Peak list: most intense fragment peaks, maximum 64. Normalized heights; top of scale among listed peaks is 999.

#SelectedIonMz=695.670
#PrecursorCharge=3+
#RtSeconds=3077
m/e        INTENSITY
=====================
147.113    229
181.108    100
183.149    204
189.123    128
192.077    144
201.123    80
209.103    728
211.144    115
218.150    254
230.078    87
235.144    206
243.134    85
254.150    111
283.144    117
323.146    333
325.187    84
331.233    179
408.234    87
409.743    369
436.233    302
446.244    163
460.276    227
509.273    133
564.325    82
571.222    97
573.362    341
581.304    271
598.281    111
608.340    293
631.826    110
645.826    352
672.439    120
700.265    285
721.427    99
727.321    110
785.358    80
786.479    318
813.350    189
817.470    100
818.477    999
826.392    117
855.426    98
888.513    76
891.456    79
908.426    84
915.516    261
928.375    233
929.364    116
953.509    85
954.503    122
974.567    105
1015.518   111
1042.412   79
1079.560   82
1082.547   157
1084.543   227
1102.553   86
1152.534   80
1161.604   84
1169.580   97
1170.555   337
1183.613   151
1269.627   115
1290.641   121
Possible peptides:
- GFHNDELDNQENVLEIAK (confident)
Formula: C89H137N25O33; Bonds covered: 13 of 17
Matched peaks: y1 147.113; y2-NH3 201.123; y2 218.150; y3 331.233; y4 460.276; b5 571.222; y5 573.362; y6 672.439; b6 700.265; a7 785.358; y7 786.479; b7 813.350; y8 915.516; b8 928.375; b9 1042.412

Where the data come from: Derived from Maribacter sp. MAR_2009_72. Sample details: strain: MAR_2009_72 (DSM 29384); material: cells; medium: HaHa_100V with 0.3 g/L casamino acids; treatment: galactose; dose: 2 g/L; time: harvest at OD600 0.25. The protein sample was treated with trypsin for digestion. Fragmentation by HCD; spectra measured on Q Exactive HF.